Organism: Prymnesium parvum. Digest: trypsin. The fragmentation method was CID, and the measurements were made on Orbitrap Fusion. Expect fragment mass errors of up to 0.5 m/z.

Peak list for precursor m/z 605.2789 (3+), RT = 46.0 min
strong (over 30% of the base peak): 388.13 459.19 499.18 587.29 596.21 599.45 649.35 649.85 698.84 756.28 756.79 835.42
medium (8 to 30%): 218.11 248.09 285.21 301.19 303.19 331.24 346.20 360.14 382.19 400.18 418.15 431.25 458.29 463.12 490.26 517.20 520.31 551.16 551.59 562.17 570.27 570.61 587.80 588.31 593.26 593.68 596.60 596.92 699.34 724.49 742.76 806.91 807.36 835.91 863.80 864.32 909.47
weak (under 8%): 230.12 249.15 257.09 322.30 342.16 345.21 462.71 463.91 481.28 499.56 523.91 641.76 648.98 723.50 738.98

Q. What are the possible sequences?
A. SGGTDVSSGVSAADEYRR - 0.99

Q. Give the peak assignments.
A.
* 285.21 = b4-H2O
* 303.19 = b4
* 331.24 = y2
* 400.18 = b5-H2O
* 418.15 = b5
* 499.18 = b6-H2O
* 517.20 = b6
* 562.17 = y10++
* 587.29 = b14-H2O++
* 596.21 = b14++
* 599.45 = precursor-H2O+++
* 649.35 = y12++
* 698.84 = y13++
* 742.76 = b16++
* 756.79 = y14++
* 807.36 = y15++
* 835.42 = y16++
* 864.32 = y17++

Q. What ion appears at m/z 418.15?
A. m/z 418.15, ion b5, the first 5 residues (SGGTD), charge 1+.